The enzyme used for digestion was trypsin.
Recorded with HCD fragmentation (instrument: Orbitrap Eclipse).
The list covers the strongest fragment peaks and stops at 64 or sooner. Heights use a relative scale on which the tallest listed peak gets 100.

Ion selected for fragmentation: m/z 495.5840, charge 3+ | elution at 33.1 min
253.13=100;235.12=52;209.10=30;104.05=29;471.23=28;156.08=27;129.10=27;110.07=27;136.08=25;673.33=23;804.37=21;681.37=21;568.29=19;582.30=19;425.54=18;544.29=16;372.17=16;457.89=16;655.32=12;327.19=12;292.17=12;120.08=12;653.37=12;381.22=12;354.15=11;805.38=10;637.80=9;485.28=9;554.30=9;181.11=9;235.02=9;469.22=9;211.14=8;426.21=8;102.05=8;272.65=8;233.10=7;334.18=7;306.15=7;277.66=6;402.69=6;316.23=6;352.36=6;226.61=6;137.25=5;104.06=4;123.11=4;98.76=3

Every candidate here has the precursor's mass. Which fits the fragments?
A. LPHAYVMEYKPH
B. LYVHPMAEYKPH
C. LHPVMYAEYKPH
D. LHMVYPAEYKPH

A, sequence LPHAYVMEYKPH. b and y ions matched: 13 for A, 7 for B, 7 for C and 7 for D.

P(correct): 99%
Annotated peaks:
immonium E	102.05
immonium M	104.05
immonium H	110.07
immonium Y	136.08
y_1	156.08
internal HA-CO	181.11
internal HA	209.10
b_2	211.14
y_2-H2O	235.12
y_2	253.13
y_4^2	272.65
internal YK	292.17
internal AYV	334.18
internal HAY	372.17
y_3	381.22
y_6^2	402.69
y_10^3	425.54
y_11^3	457.89
internal PHAY	469.22
b_8^2	471.23
y_4	544.29
internal PHAYV	568.29
b_5	582.30
y_10^2	637.80
y_5-H2O	655.32
y_5	673.33
b_6	681.37
y_6	804.37